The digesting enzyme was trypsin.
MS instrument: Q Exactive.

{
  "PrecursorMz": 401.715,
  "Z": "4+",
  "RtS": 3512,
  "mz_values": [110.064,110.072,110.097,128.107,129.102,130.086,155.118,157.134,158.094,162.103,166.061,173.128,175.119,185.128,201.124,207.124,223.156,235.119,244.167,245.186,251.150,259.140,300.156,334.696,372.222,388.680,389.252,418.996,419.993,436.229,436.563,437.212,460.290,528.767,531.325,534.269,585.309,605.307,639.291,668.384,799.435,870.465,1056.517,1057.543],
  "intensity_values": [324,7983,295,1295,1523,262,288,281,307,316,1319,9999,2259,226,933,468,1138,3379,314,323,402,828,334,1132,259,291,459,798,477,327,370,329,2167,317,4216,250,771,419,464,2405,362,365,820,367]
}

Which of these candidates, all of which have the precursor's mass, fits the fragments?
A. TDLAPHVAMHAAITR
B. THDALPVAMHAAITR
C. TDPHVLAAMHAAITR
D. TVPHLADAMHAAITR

Answer: D

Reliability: very strong, 99%
Peak identities: immonium H (110.072), int. LA-CO (157.134), y(1)-NH3 (158.094), a(2) (173.128), y(1) (175.119), int. LA (185.128), b(2) (201.124), int. PH-CO (207.124), int. HL-CO (223.156), int. PH (235.119), int. HL (251.150), y(2)-NH3 (259.140), int. LAD (300.156), y(6)²⁺ (334.696), y(3)-NH3 (372.222), y(3) (389.252), y(12)³⁺ (436.229), y(12)³⁺ 13C (436.563), int. HLAD (437.212), y(4) (460.290), y(10)²⁺ (528.767), y(5) (531.325), int. PHLAD (534.269), y(11)²⁺ (585.309), int. PHLADA (605.307), y(6) (668.384), y(7) (799.435), y(8) (870.465), y(10) (1056.517)